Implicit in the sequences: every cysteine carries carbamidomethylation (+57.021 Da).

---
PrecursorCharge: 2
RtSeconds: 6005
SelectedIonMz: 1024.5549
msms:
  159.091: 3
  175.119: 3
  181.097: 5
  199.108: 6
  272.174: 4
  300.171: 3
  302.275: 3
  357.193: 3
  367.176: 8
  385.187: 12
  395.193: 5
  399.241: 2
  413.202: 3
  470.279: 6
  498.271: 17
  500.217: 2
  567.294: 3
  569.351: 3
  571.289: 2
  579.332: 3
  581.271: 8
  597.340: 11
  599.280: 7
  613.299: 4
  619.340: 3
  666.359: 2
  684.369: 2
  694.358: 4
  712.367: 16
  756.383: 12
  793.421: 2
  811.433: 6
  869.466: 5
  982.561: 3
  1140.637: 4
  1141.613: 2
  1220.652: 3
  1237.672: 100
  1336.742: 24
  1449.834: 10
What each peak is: 175.119 [y1], 272.174 [y2], 756.383 [y6], 869.466 [y7], 982.561 [y8], 1140.637 [y10], 1237.672 [y11], 619.340 [y11^2], 1336.742 [y12], 1449.834 [y13], 413.202 [b4], 599.280 [b5], 712.367 [b6], 811.433 [b7], 1220.652 [y11-NH3], 395.193 [b4-H2O], 581.271 [b5-H2O], 694.358 [b6-H2O], 793.421 [b7-H2O], 571.289 [a5], 684.369 [a6], 181.097 [internal PT-H2O], 199.108 [internal PT], 300.171 [internal WI], 367.176 [internal PTW-H2O], 385.187 [internal PTW], 399.241 [internal WIV], 498.271 [internal PTWI], 597.340 [internal PTWIV], 159.091 [immonium W]
Best candidate: DVPTWIVPGTILPCNLPR - confident, 99%
Chemical formula: C94H150N24O25S | Calculated mass: 2047.0925 Da | Backbone bonds with an ion: 10 of 17 | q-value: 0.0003 | From protein: hydroxymethylbilane synthase (PBGD, D7FMY2) | Protein positions: 141-158 | Species: Ectocarpus siliculosus | Stretches of unproven order: D1-T4, G9-T10, P13-L16

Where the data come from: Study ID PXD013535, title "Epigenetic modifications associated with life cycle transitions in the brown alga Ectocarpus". organism=Ectocarpus siliculosus. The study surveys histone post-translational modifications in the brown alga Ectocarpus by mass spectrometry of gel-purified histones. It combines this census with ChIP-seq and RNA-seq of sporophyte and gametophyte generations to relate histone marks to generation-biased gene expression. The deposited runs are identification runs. Proteolysis: trypsin. Mass spectrometer Q Exactive HF-X, fragmentation HCD.